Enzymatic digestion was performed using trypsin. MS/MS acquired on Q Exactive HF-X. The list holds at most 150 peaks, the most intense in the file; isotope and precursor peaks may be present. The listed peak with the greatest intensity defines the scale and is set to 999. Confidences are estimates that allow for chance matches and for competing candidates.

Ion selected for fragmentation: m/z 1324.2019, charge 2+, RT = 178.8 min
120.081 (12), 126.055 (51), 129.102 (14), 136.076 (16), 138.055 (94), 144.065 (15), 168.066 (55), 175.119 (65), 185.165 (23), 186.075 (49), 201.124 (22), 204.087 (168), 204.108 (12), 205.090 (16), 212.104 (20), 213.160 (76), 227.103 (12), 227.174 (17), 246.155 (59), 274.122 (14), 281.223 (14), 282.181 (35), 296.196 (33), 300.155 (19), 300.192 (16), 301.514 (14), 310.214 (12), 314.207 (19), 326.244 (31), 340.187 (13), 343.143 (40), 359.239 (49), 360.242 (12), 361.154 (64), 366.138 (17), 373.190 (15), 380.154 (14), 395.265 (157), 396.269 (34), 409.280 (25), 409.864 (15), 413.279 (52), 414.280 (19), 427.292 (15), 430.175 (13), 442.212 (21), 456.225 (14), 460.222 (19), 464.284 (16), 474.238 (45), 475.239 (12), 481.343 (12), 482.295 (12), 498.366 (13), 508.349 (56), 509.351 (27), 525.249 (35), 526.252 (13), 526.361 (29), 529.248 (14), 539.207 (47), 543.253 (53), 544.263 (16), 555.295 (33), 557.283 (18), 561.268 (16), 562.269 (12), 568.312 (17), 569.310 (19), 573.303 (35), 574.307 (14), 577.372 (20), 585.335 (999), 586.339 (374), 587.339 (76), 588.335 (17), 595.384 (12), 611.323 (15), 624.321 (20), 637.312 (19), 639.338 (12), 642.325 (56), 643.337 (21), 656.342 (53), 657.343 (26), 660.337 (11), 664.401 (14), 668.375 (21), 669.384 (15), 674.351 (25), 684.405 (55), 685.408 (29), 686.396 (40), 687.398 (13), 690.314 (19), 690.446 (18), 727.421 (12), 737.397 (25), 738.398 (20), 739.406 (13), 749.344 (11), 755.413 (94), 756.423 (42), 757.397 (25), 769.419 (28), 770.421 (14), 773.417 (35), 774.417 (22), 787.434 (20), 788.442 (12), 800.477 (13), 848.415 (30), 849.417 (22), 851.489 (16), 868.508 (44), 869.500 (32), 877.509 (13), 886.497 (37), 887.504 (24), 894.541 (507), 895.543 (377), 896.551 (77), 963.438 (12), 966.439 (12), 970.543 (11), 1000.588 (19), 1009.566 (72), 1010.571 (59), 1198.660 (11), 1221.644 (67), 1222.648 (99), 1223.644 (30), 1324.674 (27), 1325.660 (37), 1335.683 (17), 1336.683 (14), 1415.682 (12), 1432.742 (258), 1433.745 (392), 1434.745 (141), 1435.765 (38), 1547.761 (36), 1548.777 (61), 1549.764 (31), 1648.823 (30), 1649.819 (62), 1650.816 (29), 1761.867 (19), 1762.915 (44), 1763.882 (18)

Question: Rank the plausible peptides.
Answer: VLLSIC(cam)SLLTDPNPDDPLVPEIAR
Probability correct: 99%

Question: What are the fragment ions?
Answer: 175.119 y1, 185.165 a2, 201.124 int LS, 212.104 int PN, 213.160 b2, 227.103 int PE, 227.174 int LL, 246.155 y2, 274.122 int IC(cam), 296.196 int LLS-H2O, 310.214 int PLV, 314.207 int LLS, 326.244 b3, 340.187 int PEI, 343.143 int SIC(cam)-H2O, 359.239 y3, 360.242 y3 M+1, 361.154 int SIC(cam), 395.265 b4-H2O, 396.269 b4-H2O M+1, 413.279 b4, 414.280 b4 M+1, 427.292 int LLSI, 474.238 int LSIC(cam), 475.239 int LSIC(cam) M+1, 498.366 a5, 508.349 b5-H2O, 509.351 b5-H2O M+1, 526.361 b5, 539.207 int PNPDD, 568.312 y5-NH3, 585.335 y5, 586.339 y5 M+1, 587.339 y5 M+2, 668.375 b6-H2O, 669.384 b6-H2O M+1, 684.405 y6, 685.408 y6 M+1, 686.396 b6, 687.398 b6 M+1, 755.413 b7-H2O, 773.417 b7, 774.417 b7 M+1, 868.508 b8-H2O, 877.509 y8-NH3, 886.497 b8, 887.504 b8 M+1, 894.541 y8, 895.543 y8 M+1, 896.551 y8 M+2, 1009.566 y9, 1010.571 y9 M+1, 1221.644 y11, 1222.648 y11 M+1, 1223.644 y11 M+2, 1335.683 y12, 1336.683 y12 M+1, 1432.742 y13, 1433.745 y13 M+1, 1434.745 y13 M+2, 1547.761 y14, 1548.777 y14 M+1, 1648.823 y15